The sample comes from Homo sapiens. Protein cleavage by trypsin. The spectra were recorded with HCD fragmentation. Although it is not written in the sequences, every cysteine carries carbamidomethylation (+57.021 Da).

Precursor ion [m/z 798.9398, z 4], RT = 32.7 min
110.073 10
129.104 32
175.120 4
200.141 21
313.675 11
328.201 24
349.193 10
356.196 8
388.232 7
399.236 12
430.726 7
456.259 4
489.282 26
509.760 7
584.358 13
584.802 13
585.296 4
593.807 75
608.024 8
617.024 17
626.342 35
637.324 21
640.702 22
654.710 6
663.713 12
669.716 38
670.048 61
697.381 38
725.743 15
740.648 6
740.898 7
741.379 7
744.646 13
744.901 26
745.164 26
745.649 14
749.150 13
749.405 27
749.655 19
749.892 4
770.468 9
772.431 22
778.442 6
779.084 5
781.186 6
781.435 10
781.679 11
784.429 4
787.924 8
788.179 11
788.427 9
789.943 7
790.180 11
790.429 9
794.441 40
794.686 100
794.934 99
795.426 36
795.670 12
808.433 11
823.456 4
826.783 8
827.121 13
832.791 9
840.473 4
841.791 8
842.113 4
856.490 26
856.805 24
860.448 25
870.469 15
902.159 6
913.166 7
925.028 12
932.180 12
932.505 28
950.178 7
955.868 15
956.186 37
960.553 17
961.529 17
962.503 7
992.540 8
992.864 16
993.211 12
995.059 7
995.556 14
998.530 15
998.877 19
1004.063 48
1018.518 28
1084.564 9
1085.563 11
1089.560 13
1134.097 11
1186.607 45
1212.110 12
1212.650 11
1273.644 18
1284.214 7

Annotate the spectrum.
y1+: 175.120
y3+: 388.232
y4+: 489.282
y5+: 626.342
y5++: 313.675
y6+: 697.381
y6++: 349.193
y7+: 860.448
y7++: 430.726
y9+: 1018.518
y9++: 509.760
y10+: 1089.560
y11+: 1186.607
y11++: 593.807
y12+: 1273.644
y12++: 637.324
y14++: 741.379
y20++: 1084.564
y21++: 1134.097
y23++: 1212.110
y23+++: 808.433
y25+++: 870.469
y26+++: 913.166
y27+++: 932.180
y29+++: 998.530
y30++++: 781.186
b2+: 200.141
b18++: 925.028
b18+++: 617.024
b19++: 960.553
b19+++: 640.702
b20++: 1004.063
b20+++: 669.716
b22+++: 725.743
b24+++: 778.442
b25+++: 832.791
b26++: 1284.214
b26+++: 856.490
b27+++: 902.159
y11-H2O++: 584.802
y11-NH3++: 585.296
b20-H2O++: 995.059
b20-NH3++: 995.556
precursor-H2O++++: 794.441
precursor-NH3++++: 794.686
imm. H: 110.073
b20+++ isotope: 670.048
y30++++ isotope: 781.435
y30++++ 2nd isotope: 781.679
precursor-NH3++++ isotope: 794.934

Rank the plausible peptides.
AKKAGKSVGVVTTTRVQHASPAGTYAHTVNR
Conf.: 90%